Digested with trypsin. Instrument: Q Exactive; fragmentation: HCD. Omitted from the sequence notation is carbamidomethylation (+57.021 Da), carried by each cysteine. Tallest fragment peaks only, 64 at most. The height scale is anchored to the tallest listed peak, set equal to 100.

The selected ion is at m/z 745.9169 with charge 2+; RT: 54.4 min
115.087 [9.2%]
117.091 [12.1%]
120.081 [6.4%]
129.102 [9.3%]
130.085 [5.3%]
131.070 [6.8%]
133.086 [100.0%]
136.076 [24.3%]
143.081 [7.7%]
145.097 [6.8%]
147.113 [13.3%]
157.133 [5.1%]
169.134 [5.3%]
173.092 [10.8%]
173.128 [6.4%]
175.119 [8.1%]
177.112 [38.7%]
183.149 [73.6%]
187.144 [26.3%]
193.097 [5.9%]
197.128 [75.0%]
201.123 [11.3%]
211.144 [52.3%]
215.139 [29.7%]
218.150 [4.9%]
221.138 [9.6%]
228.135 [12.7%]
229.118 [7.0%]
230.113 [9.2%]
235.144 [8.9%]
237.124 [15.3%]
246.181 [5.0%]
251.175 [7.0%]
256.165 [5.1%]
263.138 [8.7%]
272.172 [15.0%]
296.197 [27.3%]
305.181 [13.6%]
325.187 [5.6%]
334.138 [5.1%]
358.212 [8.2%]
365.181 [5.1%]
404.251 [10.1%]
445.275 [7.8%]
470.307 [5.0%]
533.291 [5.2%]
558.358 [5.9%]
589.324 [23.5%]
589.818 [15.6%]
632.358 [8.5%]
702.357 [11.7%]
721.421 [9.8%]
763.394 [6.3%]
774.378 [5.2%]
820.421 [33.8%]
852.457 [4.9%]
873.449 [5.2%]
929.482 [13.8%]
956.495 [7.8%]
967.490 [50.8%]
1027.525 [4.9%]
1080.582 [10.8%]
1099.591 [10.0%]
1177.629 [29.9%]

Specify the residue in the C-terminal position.
Lysine, written K.

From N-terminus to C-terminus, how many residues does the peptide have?
14 residues in total.

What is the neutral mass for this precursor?
1489.819 Da = 2 × (m/z − 1.00728).

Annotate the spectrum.
120.08	immonium F
129.10	y1-H2O
130.09	y1-NH3
147.11	y1
187.14	a2
197.13	b2-H2O
201.12	y2-NH3
215.14	b2
218.15	y2
296.20	b3-H2O
305.18	y3
358.21	internal PLF
404.25	y4
533.29	y5
589.32	y11(2+)
632.36	y6
763.39	y7
820.42	y8
967.49	y9
1080.58	y10
1177.63	y11

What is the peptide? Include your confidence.
LTVPLFGMVEVSAK
Probability correct: 0.99